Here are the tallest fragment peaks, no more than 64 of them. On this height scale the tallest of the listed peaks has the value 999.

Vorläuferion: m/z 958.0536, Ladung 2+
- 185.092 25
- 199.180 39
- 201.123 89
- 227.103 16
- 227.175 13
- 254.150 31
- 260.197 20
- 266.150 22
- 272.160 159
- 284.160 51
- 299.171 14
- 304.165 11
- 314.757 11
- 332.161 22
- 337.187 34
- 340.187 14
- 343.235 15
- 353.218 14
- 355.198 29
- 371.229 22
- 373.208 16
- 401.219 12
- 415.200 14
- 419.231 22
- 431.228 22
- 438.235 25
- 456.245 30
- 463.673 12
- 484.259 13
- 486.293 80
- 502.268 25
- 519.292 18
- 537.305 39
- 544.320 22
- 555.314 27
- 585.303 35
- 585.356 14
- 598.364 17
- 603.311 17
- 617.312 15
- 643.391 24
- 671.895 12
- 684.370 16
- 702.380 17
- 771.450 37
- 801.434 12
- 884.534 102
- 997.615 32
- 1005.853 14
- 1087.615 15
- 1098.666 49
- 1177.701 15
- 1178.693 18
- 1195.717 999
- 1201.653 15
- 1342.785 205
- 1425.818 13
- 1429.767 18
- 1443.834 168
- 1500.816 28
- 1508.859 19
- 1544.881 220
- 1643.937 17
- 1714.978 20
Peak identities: {"y4": 544.320, "y5": 643.391, "y6": 771.450, "y7": 884.534, "y8": 997.615, "y9": 1098.666, "y10": 1195.717, "y10^2": 598.364, "y11": 1342.785, "y11^2": 671.895, "y12": 1443.834, "y13": 1544.881, "y14": 1643.937, "y15": 1714.978, "b2": 201.123, "b3": 272.160, "b4": 371.229, "y10-H2O": 1177.701, "y10-NH3": 1178.693, "y12-H2O": 1425.818, "b3-H2O": 254.150, "b4-H2O": 353.218, "b6-H2O": 555.314, "b7-H2O": 702.380, "a4": 343.235, "internal IL-CO": 199.180, "internal IL": 227.175, "internal AVTT": 373.208}
Peptide candidates:
1) TVAVTTFPTILQVQIQR [very high]
Chemical formula: C87H147N23O25 | Monoisotopic mass: 1914.0938 Da | Precursor error: -0.6 ppm | Matched intensity: 75%

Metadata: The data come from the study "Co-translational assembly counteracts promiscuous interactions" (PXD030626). Species sampled: Saccharomyces cerevisiae. The study asks whether structural motifs in yeast nucleoporins drive co-translational assembly of nuclear pore subcomplexes. Quantitative mass spectrometry of StrepII-tagged Nsp1 pull-downs compared complex composition between Nup57 wild-type and Nup57 mutant strains (alpha-beta domain deletion and CCS1 chimeras with Nup82). Recorded for this sample: material: affinity pull-down eluate. The enzyme used for digestion was trypsin. The instrument in this experiment was Orbitrap Fusion Lumos. Where isotope peaks gave a fragment's charge, it was converted to its singly charged m/z.